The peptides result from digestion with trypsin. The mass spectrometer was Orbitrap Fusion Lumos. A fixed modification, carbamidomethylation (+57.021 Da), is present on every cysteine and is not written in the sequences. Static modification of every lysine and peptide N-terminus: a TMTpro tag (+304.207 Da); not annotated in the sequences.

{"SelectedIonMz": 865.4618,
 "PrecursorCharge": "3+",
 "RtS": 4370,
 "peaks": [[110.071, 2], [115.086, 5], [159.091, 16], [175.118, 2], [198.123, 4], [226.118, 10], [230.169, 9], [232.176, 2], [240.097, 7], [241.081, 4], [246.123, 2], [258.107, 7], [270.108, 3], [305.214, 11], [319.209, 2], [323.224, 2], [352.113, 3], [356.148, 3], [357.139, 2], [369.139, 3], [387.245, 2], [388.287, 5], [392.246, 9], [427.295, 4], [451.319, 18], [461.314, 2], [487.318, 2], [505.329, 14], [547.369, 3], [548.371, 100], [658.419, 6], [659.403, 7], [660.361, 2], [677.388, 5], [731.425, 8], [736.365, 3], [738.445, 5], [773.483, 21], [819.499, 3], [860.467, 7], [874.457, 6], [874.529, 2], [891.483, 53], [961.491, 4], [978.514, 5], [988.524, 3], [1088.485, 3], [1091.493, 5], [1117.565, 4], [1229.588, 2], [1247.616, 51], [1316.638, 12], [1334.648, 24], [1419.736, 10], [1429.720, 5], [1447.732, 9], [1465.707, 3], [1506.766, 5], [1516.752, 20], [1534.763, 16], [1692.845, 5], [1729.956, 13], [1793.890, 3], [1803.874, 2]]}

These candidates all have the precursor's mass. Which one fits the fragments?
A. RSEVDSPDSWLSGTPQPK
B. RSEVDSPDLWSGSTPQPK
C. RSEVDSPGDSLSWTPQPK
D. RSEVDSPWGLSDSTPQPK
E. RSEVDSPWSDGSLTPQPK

The answer is C, RSEVDSPGDSLSWTPQPK.

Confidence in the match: 99%
Interpreted peaks:
548.371,y2
891.483,b5
1247.616,b9
1334.648,b10
773.483,y4
1516.752,b12-H2O
451.319,y1
159.091,imm(W)
1534.763,b12
1316.638,b10-H2O
305.214,intact tag
226.118,int(PQ)
1419.736,a11
1447.732,b11
659.403,y3-NH3
658.419,y3-H2O
874.457,b5-NH3
1506.766,a12
978.514,b6
1429.720,b11-H2O
677.388,b3
198.123,int(PQ-CO)
961.491,b6-NH3
270.108,int(PGD)
660.361,b3-NH3
1803.874,b14-H2O
874.529,y5
461.314,b1
357.139,int(DSPG)
387.245,y4^2